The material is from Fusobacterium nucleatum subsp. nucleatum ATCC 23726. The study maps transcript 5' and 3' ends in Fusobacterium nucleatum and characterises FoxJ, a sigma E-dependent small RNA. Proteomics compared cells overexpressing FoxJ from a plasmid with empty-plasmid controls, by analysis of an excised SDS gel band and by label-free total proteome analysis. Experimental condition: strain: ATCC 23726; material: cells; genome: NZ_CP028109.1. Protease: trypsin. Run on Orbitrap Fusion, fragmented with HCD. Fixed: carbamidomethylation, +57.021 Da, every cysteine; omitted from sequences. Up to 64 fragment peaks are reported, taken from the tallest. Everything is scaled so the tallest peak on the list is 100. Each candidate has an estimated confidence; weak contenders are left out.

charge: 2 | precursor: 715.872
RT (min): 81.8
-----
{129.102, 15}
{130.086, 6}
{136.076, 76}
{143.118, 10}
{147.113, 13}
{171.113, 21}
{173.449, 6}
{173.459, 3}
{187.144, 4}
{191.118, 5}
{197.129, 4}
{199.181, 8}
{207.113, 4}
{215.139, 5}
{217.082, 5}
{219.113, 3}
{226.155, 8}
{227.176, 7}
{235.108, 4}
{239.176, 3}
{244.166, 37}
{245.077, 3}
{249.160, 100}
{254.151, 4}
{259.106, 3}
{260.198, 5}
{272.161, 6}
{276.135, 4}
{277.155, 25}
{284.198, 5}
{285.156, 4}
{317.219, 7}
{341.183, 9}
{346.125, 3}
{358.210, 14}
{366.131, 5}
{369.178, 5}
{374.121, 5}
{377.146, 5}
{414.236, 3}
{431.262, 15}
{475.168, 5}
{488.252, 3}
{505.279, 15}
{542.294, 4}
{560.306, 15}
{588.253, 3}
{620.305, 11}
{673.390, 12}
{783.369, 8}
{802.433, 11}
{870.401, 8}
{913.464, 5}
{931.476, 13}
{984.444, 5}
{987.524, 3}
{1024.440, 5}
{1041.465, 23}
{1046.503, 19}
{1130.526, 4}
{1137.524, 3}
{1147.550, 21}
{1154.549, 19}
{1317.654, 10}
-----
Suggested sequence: IGLTDEEIENGLK [confident, 99%]
Modified residues: none
Chemical formula: C61H103N15O24
Bonds covered: 12 of 12
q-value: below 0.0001
From protein: UDP-N-acetylmuramoyl-tripeptide--D-alanyl-D-alanine ligase (murF, D5RBB5)
Neutral mass: 1429.729 Da
Stretches of unproven order: none
Labelled peaks: 129.102 = y1-H2O; 130.086 = y1-NH3; 143.118 = a2; 147.113 = y1; 171.113 = b2; 254.151 = GLT-H2O internal; 260.198 = y2; 272.161 = GLT internal; 284.198 = b3; 285.156 = NGL internal; 317.219 = y3; 346.125 = TDE internal; 374.121 = DEE internal; 414.236 = y4-NH3; 431.262 = y4; 475.168 = TDEE internal; 542.294 = y5-H2O; 560.306 = y5; 673.390 = y6; 802.433 = y7; 913.464 = y8-H2O; 931.476 = y8; 1046.503 = y9; 1130.526 = y10-NH3; 1147.550 = y10; 1317.654 = y12
Looks chimeric with: YILGNSYDFNPK/2 at m/z 715.85, with 244.166 = y2; 277.155 = b2; 358.210 = y3; 505.279 = y4; 620.305 = y5; 783.369 = y6; 870.401 = y7; 984.444 = y8; 1041.465 = y9; 1154.549 = y10